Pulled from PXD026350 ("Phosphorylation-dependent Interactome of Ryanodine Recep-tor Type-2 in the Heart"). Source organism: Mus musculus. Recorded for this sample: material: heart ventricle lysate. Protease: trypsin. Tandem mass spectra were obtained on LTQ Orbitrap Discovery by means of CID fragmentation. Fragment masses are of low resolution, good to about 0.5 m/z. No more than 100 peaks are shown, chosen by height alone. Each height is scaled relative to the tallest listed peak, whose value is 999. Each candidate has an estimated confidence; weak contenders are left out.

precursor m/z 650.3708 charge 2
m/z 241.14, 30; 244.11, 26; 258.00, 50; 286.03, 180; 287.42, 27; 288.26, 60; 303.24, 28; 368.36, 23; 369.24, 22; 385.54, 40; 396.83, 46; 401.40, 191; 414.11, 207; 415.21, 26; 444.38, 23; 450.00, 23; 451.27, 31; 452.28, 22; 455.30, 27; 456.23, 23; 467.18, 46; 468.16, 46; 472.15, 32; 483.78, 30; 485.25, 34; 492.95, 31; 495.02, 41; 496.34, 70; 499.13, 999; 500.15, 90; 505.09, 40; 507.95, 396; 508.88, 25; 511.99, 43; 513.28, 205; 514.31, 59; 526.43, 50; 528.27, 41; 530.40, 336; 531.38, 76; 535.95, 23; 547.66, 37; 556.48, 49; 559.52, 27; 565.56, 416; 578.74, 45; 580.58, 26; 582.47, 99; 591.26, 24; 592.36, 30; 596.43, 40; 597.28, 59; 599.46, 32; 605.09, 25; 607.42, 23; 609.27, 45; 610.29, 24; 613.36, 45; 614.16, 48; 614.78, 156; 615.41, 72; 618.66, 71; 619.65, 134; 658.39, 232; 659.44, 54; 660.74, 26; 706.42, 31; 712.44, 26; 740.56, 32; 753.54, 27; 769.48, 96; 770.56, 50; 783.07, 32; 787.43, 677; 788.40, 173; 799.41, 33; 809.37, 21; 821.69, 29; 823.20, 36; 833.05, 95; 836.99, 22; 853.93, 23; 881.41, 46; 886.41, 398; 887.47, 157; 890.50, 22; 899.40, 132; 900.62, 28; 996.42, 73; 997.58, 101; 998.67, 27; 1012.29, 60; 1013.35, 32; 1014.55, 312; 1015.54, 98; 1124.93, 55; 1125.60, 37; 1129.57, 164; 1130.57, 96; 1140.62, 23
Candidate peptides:
1) [+57.0215]-LDQVEKELLR (prob. 85%)
Mods: carbamidomethylation on the N-terminus
Molecular formula: C56H98N16O19
Mass error: +5.9 ppm
Matched intensity: 56%
Backbone bonds with an ion: 9 of 9
Organism: Mus musculus
Stretches of unproven order: none
Fragment annotation: y2 = 288.26, y3 = 401.40, y4 = 530.40, y5 = 658.39, y6 = 787.43, y7 = 886.41, y8 = 1014.55, y8^2 = 507.95, y9 = 1129.57, y9^2 = 565.56, b2 = 286.03, b3 = 414.11, b7 = 899.40, b9 = 1125.60, y6-18 = 769.48, y8-17 = 997.58, b7-18 = 881.41, a4 = 485.25, b4 or y4-17 = 513.28, b3 13C = 415.21, y4 13C = 531.38, y5 13C = 659.44, y6-18 13C = 770.56, y6 13C = 788.40, y7 13C = 887.47, y8-17 13C = 998.67, y8 13C = 1015.54, y9 13C = 1130.57